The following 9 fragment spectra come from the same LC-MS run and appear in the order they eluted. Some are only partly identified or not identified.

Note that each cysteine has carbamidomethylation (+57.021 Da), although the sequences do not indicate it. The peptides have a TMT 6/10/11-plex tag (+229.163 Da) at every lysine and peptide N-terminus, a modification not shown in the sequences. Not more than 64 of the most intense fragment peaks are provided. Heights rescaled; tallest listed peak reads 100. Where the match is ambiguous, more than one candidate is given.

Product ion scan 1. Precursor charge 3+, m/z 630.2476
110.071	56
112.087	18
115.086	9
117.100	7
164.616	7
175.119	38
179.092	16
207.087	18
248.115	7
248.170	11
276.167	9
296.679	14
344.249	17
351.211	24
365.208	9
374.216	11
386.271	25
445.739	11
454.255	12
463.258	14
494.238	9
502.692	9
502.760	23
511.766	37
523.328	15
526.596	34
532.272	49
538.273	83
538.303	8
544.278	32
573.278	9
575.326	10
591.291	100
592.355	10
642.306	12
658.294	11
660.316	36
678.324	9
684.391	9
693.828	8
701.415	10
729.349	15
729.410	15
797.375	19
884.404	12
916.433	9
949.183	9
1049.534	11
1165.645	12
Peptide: RHS(ph)HS(ph)HS(ph)PMSTR
Est. probability: 0.99
Elemental formula: C64[13C]4H113N25[15N]O29P3S | Observed mass: 1887.721 Da | Stretches of unproven order: S3-S7, M9-S10
Annotation:
175.119  y1
276.167  y2
494.238  y4
591.291  y5
386.271  b1
523.328  b2
573.278  y5-18
660.316  y6-98
797.375  y7-98
592.355  b3-98
296.679  b3-98^2
729.410  b4-98
365.208  b4-98^2
110.071  imm(H)
112.087  imm(R-17)

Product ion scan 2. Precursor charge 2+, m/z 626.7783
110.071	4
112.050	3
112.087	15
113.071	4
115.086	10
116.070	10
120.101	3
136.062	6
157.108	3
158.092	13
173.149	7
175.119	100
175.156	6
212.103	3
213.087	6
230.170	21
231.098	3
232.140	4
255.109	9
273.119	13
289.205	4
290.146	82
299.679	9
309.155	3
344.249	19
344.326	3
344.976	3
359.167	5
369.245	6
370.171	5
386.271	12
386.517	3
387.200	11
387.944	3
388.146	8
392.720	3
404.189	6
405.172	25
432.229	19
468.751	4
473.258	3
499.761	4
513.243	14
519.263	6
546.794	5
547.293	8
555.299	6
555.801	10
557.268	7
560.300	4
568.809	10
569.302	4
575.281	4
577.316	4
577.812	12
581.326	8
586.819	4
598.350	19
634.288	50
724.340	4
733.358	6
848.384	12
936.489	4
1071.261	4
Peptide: SDSDVN(deam)N(deam)DR
Est. probability: 0.99
Elemental formula: C45[13C]4H78N13[15N]O24 | Observed mass: 1251.542 Da | Stretches of unproven order: S1-D2
Annotation:
175.119  y1
290.146  y2
405.172  y3
432.229  b2
519.263  b3
634.288  b4
733.358  b5
848.384  b6
157.108  y1-18
158.092  y1-17
273.119  y2-17
388.146  y3-17
289.205  a1
112.087  imm(R-17)
230.170  tag ion

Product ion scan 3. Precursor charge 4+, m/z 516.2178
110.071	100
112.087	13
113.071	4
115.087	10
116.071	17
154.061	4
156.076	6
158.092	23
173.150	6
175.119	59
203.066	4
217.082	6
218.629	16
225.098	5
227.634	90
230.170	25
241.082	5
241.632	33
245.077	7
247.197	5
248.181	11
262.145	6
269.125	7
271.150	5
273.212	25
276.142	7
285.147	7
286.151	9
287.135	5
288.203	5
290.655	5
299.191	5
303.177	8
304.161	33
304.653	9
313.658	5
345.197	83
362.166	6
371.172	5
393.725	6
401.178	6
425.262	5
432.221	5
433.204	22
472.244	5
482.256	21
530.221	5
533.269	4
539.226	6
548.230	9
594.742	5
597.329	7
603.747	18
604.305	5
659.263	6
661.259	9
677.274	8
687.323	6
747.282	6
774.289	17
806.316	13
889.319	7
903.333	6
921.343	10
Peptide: N(deam)HSGN(deam)DERDEEDEER
Est. probability: 0.98
Elemental formula: C76[13C]4H121N24[15N]O39 | Observed mass: 2060.842 Da | Stretches of unproven order: none
Annotation:
175.119  y1
304.161  y2
433.204  y3
548.230  y4
677.274  y5
806.316  y6
921.343  y7
539.226  y8^2
603.747  y9^2
661.259  y10^2
747.282  y12^2
345.197  b1
482.256  b2
241.632  b2^2
285.147  b3^2
313.658  b4^2
371.172  b5^2
158.092  y1-17
286.151  y2-18
287.135  y2-17
530.221  y4-18
659.263  y5-18
903.333  y7-18
594.742  y9-18^2
276.142  b3-18^2
304.653  b4-18^2
362.166  b5-18^2
217.082  int. DE-28
225.098  int. HS
245.077  int. DE
401.178  int. DER
110.071  imm(H)
112.087  imm(R-17)
230.170  tag ion

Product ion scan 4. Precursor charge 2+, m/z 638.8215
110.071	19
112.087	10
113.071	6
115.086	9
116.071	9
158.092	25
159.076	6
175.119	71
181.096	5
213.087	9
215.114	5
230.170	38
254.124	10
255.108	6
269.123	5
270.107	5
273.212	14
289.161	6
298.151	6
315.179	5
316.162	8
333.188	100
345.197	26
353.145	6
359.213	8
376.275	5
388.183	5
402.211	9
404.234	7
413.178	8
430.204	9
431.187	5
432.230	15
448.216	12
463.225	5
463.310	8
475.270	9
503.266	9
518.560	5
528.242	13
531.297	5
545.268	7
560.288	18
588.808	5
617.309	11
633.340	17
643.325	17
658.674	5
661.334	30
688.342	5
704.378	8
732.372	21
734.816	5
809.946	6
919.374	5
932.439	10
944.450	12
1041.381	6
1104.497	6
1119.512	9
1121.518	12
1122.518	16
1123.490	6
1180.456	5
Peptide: DSAGTAPN(deam)GTR
Est. probability: 0.99
Elemental formula: C48[13C]4H86N15[15N]O21 | Observed mass: 1275.628 Da | Stretches of unproven order: G9-T10
Annotation:
175.119  y1
333.188  y3
448.216  y4
545.268  y5
932.439  y10
345.197  b1
432.230  b2
503.266  b3
560.288  b4
661.334  b5
732.372  b6
944.450  b8
158.092  y1-17
315.179  y3-18
316.162  y3-17
430.204  y4-18
431.187  y4-17
528.242  y5-17
643.325  b5-18
404.234  a2
475.270  a3
633.340  a5
704.378  a6
159.076  int. SA
213.087  int. PN(deam)
270.107  int. PN(deam)G
112.087  imm(R-17)
230.170  tag ion

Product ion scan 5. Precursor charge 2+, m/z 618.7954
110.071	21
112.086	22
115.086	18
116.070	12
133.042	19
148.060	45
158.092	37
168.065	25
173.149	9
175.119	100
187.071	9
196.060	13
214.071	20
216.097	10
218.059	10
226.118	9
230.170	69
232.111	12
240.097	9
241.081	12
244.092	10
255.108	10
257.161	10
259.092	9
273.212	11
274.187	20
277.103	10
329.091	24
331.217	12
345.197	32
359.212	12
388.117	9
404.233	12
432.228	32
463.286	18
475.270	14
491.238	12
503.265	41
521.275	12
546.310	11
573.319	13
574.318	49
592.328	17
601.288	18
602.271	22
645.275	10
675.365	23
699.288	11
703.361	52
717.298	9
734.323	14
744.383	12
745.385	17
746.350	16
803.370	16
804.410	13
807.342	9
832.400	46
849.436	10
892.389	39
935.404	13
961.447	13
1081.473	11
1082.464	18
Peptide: DSANQ(deam)GCVR
Est. probability: 0.60
Runners-up: DSAN(deam)QGCVR, 0.35
Localization is not certain.
Observed mass: 1235.576 Da
Annotation for the first candidate:
175.119  y1
274.187  y2
491.238  y4
734.323  y6
892.389  y8
345.197  b1
432.228  b2
503.265  b3
746.350  b5
803.370  b6
158.092  y1-17
257.161  y2-17
717.298  y6-17
404.233  a2
475.270  a3
112.086  imm(R-17)
133.042  imm(C(cam))
230.170  tag ion

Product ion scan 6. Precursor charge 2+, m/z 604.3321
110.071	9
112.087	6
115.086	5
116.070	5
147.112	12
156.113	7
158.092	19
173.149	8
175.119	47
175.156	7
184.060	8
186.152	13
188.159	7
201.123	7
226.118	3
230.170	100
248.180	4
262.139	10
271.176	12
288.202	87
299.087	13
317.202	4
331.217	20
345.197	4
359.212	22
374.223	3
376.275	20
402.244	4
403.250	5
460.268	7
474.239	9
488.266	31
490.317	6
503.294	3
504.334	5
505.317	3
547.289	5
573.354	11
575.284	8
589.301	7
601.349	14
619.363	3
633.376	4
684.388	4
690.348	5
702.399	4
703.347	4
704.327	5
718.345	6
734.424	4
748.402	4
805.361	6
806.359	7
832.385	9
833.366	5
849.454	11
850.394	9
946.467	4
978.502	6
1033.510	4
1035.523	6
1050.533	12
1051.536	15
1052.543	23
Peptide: ETDGAQ(deam)K
Est. probability: 0.55
Runners-up: TEAGDEK, 0.05; anything else, 0.40
The fragments do not clearly separate these candidates.
Observed mass: 1206.650 Da
Annotation for the first candidate:
376.275  y1
505.317  y2
633.376  y4
748.402  y5
849.454  y6
359.212  b1
575.284  b3
703.347  b5
832.385  b6
331.217  a1
547.289  a3
230.170  tag ion

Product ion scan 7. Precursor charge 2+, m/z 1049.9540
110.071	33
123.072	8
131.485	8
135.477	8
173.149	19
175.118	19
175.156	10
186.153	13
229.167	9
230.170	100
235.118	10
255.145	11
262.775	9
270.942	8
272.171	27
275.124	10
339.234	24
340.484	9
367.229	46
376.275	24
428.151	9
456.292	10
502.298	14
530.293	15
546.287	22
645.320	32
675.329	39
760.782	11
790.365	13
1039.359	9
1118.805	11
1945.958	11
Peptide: HYN(deam)GEAYEDDEHHPR
Est. probability: 0.90
Elemental formula: C87[13C]4H124N25[15N]O32 | Observed mass: 2097.893 Da | Stretches of unproven order: G4-D9
Annotation:
175.118  y1
272.171  y2
546.287  y4
675.329  y5
790.365  y6
367.229  b1
530.293  b2
645.320  b3
255.145  y2-17
339.234  a1
502.298  a2
235.118  int. HP
275.124  int. HH
110.071  imm(H)
230.170  tag ion

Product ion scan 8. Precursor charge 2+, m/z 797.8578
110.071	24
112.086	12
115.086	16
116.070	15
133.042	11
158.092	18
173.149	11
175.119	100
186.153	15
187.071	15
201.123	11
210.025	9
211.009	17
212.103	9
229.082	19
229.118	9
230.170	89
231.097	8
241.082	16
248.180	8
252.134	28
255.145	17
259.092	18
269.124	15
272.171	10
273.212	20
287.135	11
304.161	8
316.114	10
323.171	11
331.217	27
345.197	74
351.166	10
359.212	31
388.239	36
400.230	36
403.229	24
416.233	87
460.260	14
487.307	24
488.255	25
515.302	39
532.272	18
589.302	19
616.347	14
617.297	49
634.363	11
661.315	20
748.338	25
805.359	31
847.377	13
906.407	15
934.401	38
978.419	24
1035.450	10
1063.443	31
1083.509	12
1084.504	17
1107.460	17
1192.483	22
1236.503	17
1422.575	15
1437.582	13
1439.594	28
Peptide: EEMGEEEEVER
Est. probability: 0.90
Runners-up: EEMEGEEEVER, 0.10
Two adjacent residues could be the other way round.
Elemental formula: C61[13C]4H104N15[15N]O28S | Observed mass: 1593.701 Da | Termini: one end was not made by the enzyme | Stretches of unproven order: M3-E5
Annotation for the first candidate:
175.119  y1
304.161  y2
403.229  y3
532.272  y4
661.315  y5
1107.460  y9
1236.503  y10
359.212  b1
488.255  b2
805.359  b5
934.401  b6
1063.443  b7
1192.483  b8
158.092  y1-17
287.135  y2-17
331.217  a1
460.260  a2
906.407  a6
1035.450  a7
316.114  int. GEE
112.086  imm(R-17)
230.170  tag ion

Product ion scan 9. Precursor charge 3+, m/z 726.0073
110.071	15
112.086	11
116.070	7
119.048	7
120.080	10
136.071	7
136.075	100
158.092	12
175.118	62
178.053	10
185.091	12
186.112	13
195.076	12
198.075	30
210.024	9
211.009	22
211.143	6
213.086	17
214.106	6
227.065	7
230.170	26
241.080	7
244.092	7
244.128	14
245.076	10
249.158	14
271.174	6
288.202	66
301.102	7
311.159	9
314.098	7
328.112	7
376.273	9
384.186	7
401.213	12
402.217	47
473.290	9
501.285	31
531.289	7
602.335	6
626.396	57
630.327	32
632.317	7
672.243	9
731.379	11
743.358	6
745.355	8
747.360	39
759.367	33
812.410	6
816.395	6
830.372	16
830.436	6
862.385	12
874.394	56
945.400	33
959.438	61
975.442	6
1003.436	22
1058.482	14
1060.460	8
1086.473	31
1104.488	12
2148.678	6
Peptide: GDVEEDETIPDSEQDIR
Est. probability: 0.99
Elemental formula: C86[13C]4H143N22[15N]O39 | Observed mass: 2175.000 Da | Stretches of unproven order: G1-D2, S12-E13, Q14-D15
Annotation:
175.118  y1
288.202  y2
531.289  y4
747.360  y6
862.385  y7
959.438  y8
402.217  b2
501.285  b3
630.327  b4
759.367  b5
874.394  b6
1003.436  b7
1104.488  b8
158.092  y1-17
271.174  y2-17
1086.473  b8-18
473.290  a3
602.335  a4
731.379  a5
975.442  a7
185.091  int. PD-28
211.143  int. IP
213.086  int. PD
227.065  int. ED-18
244.092  int. QD
245.076  int. ED
672.243  int. PDSEQD
112.086  imm(R-17)
230.170  tag ion

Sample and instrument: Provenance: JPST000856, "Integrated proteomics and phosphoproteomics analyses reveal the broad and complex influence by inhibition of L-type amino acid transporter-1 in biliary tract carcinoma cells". Taxonomy: Homo sapiens. Experimental condition: strain: KKU-055; material: biliary tract cancer cells; extract: whole proteome. For digestion, trypsin was used. Acquisition instrument: Q Exactive.